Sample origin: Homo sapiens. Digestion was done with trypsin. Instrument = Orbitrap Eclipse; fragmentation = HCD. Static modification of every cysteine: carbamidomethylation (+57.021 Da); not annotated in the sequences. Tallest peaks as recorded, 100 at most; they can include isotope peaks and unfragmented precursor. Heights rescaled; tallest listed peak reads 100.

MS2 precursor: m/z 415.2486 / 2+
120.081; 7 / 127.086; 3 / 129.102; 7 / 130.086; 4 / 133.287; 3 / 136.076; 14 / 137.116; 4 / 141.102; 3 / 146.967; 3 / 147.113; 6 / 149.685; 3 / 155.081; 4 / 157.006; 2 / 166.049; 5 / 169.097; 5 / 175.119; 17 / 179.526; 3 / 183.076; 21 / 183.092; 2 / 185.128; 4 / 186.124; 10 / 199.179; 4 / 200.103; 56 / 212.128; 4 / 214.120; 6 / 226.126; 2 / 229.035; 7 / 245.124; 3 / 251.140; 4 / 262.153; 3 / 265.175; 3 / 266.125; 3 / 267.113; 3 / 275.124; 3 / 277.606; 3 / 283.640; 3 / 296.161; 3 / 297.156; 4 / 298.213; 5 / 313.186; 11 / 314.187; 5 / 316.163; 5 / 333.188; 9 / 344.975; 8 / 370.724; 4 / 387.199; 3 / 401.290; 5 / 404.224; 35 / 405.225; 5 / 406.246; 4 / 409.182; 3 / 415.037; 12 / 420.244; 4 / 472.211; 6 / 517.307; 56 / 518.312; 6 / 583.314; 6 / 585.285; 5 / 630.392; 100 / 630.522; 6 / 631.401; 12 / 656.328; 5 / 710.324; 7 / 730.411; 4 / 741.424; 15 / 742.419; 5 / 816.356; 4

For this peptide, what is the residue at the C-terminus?
Arginine, i.e. R.

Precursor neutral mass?
A neutral mass of 828.483 Da follows from (m/z − 1.00728) × 2.

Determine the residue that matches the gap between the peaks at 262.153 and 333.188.
The distance between the peaks is 71.035, which fits the residue mass of alanine (A), 71.037.

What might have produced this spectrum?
{"AQLLAASR": 0.99}

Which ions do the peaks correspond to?
m/z 175.119: y1
m/z 262.153: y2
m/z 333.188: y3
m/z 404.224: y4
m/z 517.307: y5
m/z 630.392: y6
m/z 200.103: b2
m/z 313.186: b3
m/z 245.124: y2-NH3
m/z 316.163: y3-NH3
m/z 387.199: y4-NH3
m/z 741.424: y7-NH3
m/z 370.724: y7-H2O(2+)
m/z 183.076: b2-NH3
m/z 296.161: b3-NH3
m/z 406.246: prec-H2O(2+)
m/z 185.128: internal-LA
m/z 298.213: internal-LLA
m/z 314.187: b3 13C
m/z 405.225: y4 13C
m/z 518.312: y5 13C
m/z 631.401: y6 13C

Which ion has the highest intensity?
The ion y6 gives the peak at m/z 630.392; it corresponds to the last 6 residues (LLAASR), charge 1+.

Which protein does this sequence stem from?
Spectrin beta chain, non-erythrocytic 4 (SPTBN4, Q9H254), residues 1827 to 1834.

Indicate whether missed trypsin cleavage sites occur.
No missed sites.

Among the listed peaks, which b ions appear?
b2 and b3.